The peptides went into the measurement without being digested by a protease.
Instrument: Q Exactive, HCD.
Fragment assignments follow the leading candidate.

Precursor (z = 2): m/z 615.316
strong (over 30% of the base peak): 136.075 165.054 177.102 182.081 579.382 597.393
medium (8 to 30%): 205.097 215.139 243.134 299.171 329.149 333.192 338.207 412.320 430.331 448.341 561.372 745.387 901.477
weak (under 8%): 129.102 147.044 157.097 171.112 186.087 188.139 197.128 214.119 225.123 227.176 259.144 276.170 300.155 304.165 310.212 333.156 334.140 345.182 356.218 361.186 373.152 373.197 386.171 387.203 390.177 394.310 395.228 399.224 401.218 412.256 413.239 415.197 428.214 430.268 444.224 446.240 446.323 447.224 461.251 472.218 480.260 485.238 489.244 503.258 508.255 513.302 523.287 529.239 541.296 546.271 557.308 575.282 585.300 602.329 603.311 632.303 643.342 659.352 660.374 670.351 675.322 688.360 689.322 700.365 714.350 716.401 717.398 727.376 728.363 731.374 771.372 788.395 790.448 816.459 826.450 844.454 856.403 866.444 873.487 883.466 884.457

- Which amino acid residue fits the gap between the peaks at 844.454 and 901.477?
  Gap of 57.023 observed, consistent with residue mass 57.021 for glycine (G).

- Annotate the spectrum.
  182.081 is y1 | 329.149 is y2 | 386.171 is y3 | 485.238 is y4 | 689.322 is y6 | 243.134 is b2 | 356.218 is b3 | 413.239 is b4 | 541.296 is b5 | 688.360 is b6 | 745.387 is b7 | 844.454 is b8 | 901.477 is b9 | 225.123 is b2-H2O | 338.207 is b3-H2O | 395.228 is b4-H2O | 523.287 is b5-H2O | 670.351 is b6-H2O | 727.376 is b7-H2O | 728.363 is b7-NH3 | 826.450 is b8-H2O | 883.466 is b9-H2O | 884.457 is b9-NH3 | 215.139 is a2 | 513.302 is a5 | 660.374 is a6 | 816.459 is a8 | 873.487 is a9 | 129.102 is internal GV-CO | 157.097 is internal GV | 171.112 is internal IG | 177.102 is internal FG-CO | 186.087 is internal GQ | 205.097 is internal FG | 214.119 is internal GVG | 227.176 is internal LI | 299.171 is internal IGQ | 304.165 is internal FGV | 333.156 is internal GQF | 361.186 is internal FGVG | 390.177 is internal GQFG | 412.256 is internal LIGQ | 446.240 is internal IGQF | 136.075 is imm(Y)

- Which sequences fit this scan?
  ELIGQFGVGFY
Estimated probability: 99%
Could also be: none